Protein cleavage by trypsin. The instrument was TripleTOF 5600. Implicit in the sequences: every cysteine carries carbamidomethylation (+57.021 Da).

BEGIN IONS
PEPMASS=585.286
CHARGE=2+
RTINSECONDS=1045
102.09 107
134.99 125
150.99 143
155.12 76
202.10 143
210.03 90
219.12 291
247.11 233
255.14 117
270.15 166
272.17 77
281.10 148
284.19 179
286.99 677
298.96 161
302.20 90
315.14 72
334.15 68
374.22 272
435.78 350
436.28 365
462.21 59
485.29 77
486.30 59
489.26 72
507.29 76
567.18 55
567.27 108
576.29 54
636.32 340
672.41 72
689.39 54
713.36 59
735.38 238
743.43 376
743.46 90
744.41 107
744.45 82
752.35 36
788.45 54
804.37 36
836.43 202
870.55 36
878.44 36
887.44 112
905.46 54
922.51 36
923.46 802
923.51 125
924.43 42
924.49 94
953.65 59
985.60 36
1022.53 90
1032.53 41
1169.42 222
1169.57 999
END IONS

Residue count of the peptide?
It contains 11 residues.

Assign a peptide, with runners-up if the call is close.
- M[+15.9949]VSTVFDGAAR (99%)

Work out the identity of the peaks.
{"parent": 1169.57, "y9": 923.46, "y6": 636.32, "a2": 219.12, "y4": 374.22, "y7": 735.38, "b2": 247.11, "y8": 836.43, "b3-64": 270.15, "y10": 1022.53, "b3": 334.15, "parent-18^2": 576.29, "y9-18": 905.46, "b9": 924.43}

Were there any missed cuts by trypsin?
None.